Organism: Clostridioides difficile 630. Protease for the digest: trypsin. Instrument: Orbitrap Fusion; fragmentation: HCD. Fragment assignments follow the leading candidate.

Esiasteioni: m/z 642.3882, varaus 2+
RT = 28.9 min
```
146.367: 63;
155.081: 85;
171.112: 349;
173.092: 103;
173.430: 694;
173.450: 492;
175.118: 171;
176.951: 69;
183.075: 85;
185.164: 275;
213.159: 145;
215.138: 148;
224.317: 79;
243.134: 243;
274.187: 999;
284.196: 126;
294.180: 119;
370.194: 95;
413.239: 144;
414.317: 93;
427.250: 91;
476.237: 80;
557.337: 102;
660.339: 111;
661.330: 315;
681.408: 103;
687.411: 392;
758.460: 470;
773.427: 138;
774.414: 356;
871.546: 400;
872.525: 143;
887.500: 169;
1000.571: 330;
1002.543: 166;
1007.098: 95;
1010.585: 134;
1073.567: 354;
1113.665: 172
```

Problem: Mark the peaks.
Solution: 175.118 (y1 +R) | 274.187 (y2 +V) | 687.411 (y6) | 758.460 (y7 +A) | 871.546 (y8 +L) | 1000.571 (y9 +E) | 1113.665 (y10 +L) | 557.337 (y10^2+) | 171.112 (b2 +AV) | 284.196 (b3 +L) | 413.239 (b4 +E) | 1010.585 (b10) | 185.164 (internal VL-28) | 213.159 (internal VL) | 215.138 (internal LE-28) | 243.134 (internal LE)

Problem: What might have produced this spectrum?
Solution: AVLELAGLKDVR
Est. probability: 99%

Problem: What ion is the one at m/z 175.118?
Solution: m/z 175.118: y1, the last residue (R), charge 1+.